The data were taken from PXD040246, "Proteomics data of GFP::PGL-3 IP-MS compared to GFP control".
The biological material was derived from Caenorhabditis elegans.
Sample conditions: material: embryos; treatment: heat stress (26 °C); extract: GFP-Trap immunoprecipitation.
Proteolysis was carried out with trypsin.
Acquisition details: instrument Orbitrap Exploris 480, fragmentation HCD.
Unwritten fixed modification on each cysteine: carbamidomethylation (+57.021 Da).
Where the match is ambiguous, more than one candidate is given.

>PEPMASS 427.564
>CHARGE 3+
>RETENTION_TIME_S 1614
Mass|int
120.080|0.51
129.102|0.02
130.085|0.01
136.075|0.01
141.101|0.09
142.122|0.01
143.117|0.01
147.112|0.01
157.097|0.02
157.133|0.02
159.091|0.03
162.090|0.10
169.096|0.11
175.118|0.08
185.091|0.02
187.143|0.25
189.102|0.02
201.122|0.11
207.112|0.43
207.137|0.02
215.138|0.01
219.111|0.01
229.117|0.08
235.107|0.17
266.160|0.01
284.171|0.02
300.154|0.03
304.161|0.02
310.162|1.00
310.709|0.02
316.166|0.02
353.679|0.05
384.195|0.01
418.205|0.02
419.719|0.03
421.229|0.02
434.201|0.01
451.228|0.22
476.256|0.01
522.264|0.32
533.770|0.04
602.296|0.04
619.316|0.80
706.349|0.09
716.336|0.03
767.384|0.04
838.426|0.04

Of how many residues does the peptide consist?
11 residues long.

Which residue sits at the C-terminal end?
That is lysine (K).

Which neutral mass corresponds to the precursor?
1279.670 Da. Working: subtract the proton mass 1.00728 from the m/z, then multiply by 3.

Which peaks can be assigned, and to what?
y1	147.112
y2	284.171
y3	421.229
y6	767.384
y6^2+	384.195
y7	838.426
y7^2+	419.719
y8^2+	476.256
y9^2+	533.770
b2	215.138
y1-H2O	129.102
y1-NH3	130.085
y2-H2O	266.160
a2	187.143
DLA internal	300.154
AFAQ internal	418.205
immonium F	120.080

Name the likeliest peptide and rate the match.
#1 TIDLAFAQHHK (99%)

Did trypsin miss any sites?
None.